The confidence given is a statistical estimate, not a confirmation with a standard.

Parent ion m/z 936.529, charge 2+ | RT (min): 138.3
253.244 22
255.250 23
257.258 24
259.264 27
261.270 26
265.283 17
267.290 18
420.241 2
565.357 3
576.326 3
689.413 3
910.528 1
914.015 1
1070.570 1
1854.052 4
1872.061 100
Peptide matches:
1. [+304.2071]-DGVILC[+57.0215]TLMNK[+304.2071] [90%]
Calculated mass: 1871.0506 Da
Intensity explained: 5%
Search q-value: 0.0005
Fragment matches:
b1	420.241
y2	565.357
b3	576.326
b4	689.413
y5	910.528
y6	1070.570

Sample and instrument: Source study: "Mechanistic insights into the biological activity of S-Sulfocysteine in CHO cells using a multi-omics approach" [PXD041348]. The sample originates from Cricetulus griseus. The sample: run type: fraction series; strain: CHO-K1 GS; material: cells; extract: tryptic peptides, high pH reversed-phase fraction; fraction: fraction 4. Proteins were digested with trypsin. Source instrument: timsTOF Pro.